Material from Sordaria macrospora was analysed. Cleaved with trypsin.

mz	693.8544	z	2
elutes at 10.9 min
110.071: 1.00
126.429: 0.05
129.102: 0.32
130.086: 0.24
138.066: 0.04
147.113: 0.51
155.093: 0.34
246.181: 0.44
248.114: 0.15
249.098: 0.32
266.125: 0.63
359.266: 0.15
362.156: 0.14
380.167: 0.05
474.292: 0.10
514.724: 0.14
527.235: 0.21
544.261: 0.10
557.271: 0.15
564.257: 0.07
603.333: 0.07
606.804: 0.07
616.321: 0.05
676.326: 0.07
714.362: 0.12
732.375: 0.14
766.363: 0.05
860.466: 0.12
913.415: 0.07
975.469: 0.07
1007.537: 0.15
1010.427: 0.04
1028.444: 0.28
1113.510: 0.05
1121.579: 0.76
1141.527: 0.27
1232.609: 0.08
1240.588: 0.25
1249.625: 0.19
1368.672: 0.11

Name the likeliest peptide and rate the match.
HQNFKEEDIVK
Probability: 99%
Alternatives: none close

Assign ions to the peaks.
110.071 (H immonium); 1121.579 (y9); 266.125 (b2); 147.113 (y1); 246.181 (y2); 249.098 (b2-NH3); 129.102 (y1-H2O); 1028.444 (b8); 1141.527 (b9); 1240.588 (b10); 130.086 (y1-NH3); 527.235 (b4); 1249.625 (y10); 359.266 (y3); 248.114 (b2-H2O); 1007.537 (y8); 514.724 (b8++); 362.156 (b3-H2O); 732.375 (y6); 714.362 (y6-H2O); 860.466 (y7); 474.292 (y4); 1232.609 (y10-NH3); 603.333 (y5); 913.415 (b7); 380.167 (b3); 616.321 (y10-H2O++); 766.363 (b6-H2O); 1010.427 (b8-H2O)

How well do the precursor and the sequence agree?
Calculation gives m/z 693.8542, hence an error of +0.2 ppm.

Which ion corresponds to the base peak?
The signal at m/z 110.071 is annotated H immonium: the immonium ion of histidine.